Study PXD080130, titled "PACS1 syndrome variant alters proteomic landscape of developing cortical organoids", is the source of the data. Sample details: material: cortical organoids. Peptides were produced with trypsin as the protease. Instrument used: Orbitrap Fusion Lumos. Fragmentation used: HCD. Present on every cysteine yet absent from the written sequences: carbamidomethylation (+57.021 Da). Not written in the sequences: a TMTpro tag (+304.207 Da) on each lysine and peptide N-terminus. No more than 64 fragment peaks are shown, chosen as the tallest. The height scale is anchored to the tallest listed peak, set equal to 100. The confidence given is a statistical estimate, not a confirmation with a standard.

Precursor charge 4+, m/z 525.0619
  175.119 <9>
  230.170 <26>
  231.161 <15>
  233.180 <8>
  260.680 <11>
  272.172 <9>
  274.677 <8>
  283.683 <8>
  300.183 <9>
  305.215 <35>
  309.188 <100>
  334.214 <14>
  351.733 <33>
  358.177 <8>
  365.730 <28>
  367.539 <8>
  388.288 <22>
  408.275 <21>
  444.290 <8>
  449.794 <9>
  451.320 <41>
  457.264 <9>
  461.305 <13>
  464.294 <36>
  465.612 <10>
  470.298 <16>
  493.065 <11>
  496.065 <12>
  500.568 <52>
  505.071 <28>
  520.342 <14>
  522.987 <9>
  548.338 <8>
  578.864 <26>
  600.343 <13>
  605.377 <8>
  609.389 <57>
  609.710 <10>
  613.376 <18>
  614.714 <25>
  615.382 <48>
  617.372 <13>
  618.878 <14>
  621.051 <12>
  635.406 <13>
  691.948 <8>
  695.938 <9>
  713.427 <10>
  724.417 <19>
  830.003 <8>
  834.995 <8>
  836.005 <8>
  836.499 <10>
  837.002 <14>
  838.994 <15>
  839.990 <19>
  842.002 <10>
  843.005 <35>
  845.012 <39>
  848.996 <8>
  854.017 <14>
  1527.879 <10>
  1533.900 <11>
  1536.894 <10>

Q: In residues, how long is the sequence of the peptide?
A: It contains 10 residues.

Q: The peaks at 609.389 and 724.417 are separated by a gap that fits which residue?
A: A residue mass of 115.027, that of aspartate (D), matches the observed gap of 115.028.

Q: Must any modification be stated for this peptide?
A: Yes, as follows: phosphorylation on S3.

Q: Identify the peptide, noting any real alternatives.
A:
  RSS(+79.97)IIKDGTK - secure, 98%

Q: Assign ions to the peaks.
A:
b1++	231.16
b2++	274.68
whole tag	305.22
b3-H3PO4++	309.19
b3++	358.18
b4-H3PO4++	365.73
y1	451.32
prec-H3PO4++++	500.57
y5++	578.86
y3	609.39
b3-H3PO4	617.37
y6++	635.41
y7++	691.95
b7-H3PO4++	695.94
y4	724.42

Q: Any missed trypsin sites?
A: The chain stayed uncut after R1 and K6, which makes 2.

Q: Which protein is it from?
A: Inactive phospholipase C-like protein 2 (PLCL2, Q9UPR0), residues 104 to 113.

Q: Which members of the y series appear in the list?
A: y1, y3, y4, y5, y6 and y7.

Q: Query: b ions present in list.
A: b1, b2 and b3.